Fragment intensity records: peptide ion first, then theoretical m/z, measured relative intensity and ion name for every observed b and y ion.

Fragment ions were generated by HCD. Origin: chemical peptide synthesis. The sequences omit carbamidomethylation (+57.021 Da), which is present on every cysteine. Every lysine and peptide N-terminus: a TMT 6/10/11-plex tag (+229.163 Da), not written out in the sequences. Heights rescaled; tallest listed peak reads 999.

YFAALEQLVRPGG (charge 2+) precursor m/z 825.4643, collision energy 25
230.114 160 y3
386.215 140 y4
393.234 260 b1
485.283 60 y5
540.302 110 b2
598.367 30 y6
611.339 140 b3
682.376 120 b4
710.911 999 b10^2
726.426 180 y7
787.948 40 b12^2
795.460 130 b5
855.468 110 y8
924.503 160 b6
968.552 90 y9
1039.589 100 y10
1052.561 60 b7
1110.627 120 y11
1165.646 40 b8
1257.695 170 y12
1264.714 90 b9

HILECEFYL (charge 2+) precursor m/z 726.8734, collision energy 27
295.165 260 y2
361.724 30 b4^2
367.229 30 b1
441.739 110 b5^2
442.234 50 y3
480.313 60 b2
506.260 999 b6^2
571.276 10 y4
579.794 739 b7^2
593.397 100 b3
661.326 70 b8^2
722.440 130 b4
882.471 40 b5
1011.513 230 b6
1158.582 300 b7
1321.645 10 b8

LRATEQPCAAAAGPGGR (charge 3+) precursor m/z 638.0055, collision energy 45
175.119 999 y1
193.611 100 y4^2
222.122 60 y5^2
232.140 80 y2
250.181 210 b2^2
285.700 50 b3^2
289.162 140 y3
336.224 110 b4^2
343.254 220 b1
386.215 360 y4
400.745 709 b5^2
443.236 519 y5
464.774 729 b6^2
499.355 100 b2
513.301 290 b7^2
514.273 759 y6
570.393 60 b3
585.310 819 y7
593.316 809 b8^2
628.835 450 b9^2
656.347 779 y8
664.353 390 b10^2
671.440 50 b4
699.872 80 b11^2
727.385 789 y9
800.483 749 b5
887.415 559 y10
928.541 579 b6
984.468 699 y11
1112.527 70 y12
1342.617 70 y14
1413.654 60 y15

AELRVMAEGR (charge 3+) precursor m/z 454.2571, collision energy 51
175.119 589 y1
232.140 789 y2
301.207 629 b1
350.221 280 b4^2
361.183 90 y3
399.755 20 b5^2
430.250 999 b2
432.220 190 y4
465.276 20 b6^2
466.261 20 y8^2
543.334 240 b3
563.261 290 y5
662.329 170 y6

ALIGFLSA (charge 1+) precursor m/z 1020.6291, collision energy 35
290.171 10 y3
301.207 410 b1
414.291 999 b2
494.261 10 y5
527.375 909 b3
584.397 639 b4
607.345 20 y6
720.429 20 y7
731.465 959 b5
844.549 679 b6
931.581 300 b7

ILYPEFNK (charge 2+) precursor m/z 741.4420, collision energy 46
343.254 999 b1
376.276 200 y1
456.338 490 b2
490.319 110 y2
619.402 90 b3
637.387 120 y3
766.430 40 y4
863.482 120 y5

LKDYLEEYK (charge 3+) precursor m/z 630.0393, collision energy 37
343.254 70 b1
350.760 40 b2^2
376.276 190 y1
408.273 999 b3^2
489.805 230 b4^2
539.339 210 y2
546.347 140 b5^2
610.868 210 b6^2
668.382 180 y3
675.389 200 b7^2
700.512 10 b2
756.921 50 b8^2
773.432 80 y8^2
797.424 190 y4
815.539 70 b3
910.508 80 y5
978.602 30 b4
1073.572 180 y6
1091.687 20 b5
1188.599 30 y7
1220.729 30 b6
1349.772 30 b7

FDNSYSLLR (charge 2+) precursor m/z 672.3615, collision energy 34
175.119 999 y1
288.203 80 y2
377.239 190 b1
401.287 50 y3
488.319 50 y4
492.266 739 b2
606.308 150 b3
693.341 280 b4
738.414 110 y6
852.457 729 y7
856.404 230 b5
943.436 509 b6
967.484 240 y8
1056.520 460 b7
1169.604 310 b8

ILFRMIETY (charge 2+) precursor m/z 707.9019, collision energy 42
182.081 452 y1
283.129 283 y2
343.254 773 b1
380.258 584 b4^2
445.778 151 b5^2
456.338 999 b2
502.320 94 b6^2
566.841 245 b7^2
603.407 547 b3
617.365 75 b8^2
759.508 38 b4
812.397 94 y6
890.548 38 b5
959.466 113 y7
1072.550 358 y8
1132.675 38 b7

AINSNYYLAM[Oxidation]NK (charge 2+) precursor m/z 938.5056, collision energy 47
301.207 999 b1
376.276 160 y1
414.291 330 b2
490.319 110 y2
528.334 280 b3
615.366 150 b4
729.409 300 b5
892.473 130 b6
1055.536 50 b7
1168.620 10 b8

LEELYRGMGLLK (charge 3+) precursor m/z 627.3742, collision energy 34
343.254 350 b1
376.276 839 y1
472.297 340 b2
489.360 739 y2
502.318 90 y7^2
517.298 969 b6^2
545.808 130 b7^2
583.849 100 y8^2
601.339 629 b3
602.444 160 y3
639.839 100 b9^2
640.392 999 y9^2
659.465 569 y4
696.381 180 b10^2
704.913 440 y10^2
714.424 370 b4
752.923 140 b11^2
769.434 390 y11^2
790.506 100 y5
847.527 450 y6

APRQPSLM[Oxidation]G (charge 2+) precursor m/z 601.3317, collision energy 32
223.075 370 y2
301.207 999 b1
336.159 120 y3
341.714 390 b4^2
390.240 50 b5^2
433.756 260 b6^2
490.298 609 b7^2
520.244 260 y5
554.361 220 b3
563.816 599 b8^2
866.505 80 b6
901.456 549 y8

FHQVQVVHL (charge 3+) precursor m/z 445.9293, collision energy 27
132.102 60 y1
257.652 130 b2^2
269.161 559 y2
298.182 20 y5^2
321.682 999 b3^2
347.716 20 y6^2
368.229 160 y3
371.216 280 b4^2
377.239 160 b1
411.745 20 y7^2
435.245 819 b5^2
467.298 140 y4
480.275 10 y8^2
484.779 789 b6^2
514.298 749 b2
534.314 190 b7^2
595.356 230 y5
602.843 80 b8^2
642.356 150 b3
694.425 200 y6
741.424 70 b4
822.483 30 y7
869.483 20 b5
968.552 20 b6
1067.620 50 b7